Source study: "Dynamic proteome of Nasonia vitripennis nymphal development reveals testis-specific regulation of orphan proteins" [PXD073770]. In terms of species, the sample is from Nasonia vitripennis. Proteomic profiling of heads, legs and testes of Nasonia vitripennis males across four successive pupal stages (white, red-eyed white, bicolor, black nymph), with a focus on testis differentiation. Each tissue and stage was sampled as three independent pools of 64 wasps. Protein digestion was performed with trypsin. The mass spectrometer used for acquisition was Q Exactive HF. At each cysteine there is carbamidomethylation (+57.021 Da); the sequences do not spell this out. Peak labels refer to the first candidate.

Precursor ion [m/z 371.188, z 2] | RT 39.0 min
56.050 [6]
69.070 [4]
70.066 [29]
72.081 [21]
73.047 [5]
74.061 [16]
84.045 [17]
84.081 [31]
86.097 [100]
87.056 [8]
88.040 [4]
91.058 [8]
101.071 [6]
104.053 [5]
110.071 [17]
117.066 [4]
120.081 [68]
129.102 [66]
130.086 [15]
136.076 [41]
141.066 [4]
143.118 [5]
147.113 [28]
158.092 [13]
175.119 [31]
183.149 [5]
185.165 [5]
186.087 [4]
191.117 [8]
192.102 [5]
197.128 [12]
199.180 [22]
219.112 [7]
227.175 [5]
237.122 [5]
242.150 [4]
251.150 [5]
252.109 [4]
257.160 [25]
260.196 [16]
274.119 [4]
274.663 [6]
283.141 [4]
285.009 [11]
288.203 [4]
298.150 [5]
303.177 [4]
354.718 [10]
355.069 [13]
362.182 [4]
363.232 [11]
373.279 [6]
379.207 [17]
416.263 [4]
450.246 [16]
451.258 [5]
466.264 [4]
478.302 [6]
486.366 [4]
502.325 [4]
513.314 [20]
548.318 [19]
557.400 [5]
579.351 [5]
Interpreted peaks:
ion	m/z
y_1 +R	175.119
y_3 +FG	379.207
y_4 +A	450.246
y_1-NH3	158.092
b_3-H2O	274.119
a_2	117.066
precursor-H2O^2+	362.182
imm. F	120.081
Match: GSFAFGR, probability 90%
Mods: none | Share of listed intensity explained: 18% | Bond coverage: 3 of 6 | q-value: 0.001 | Observed mass: 740.361 Da | Residues whose order the peaks leave open: G1-F3, F5-G6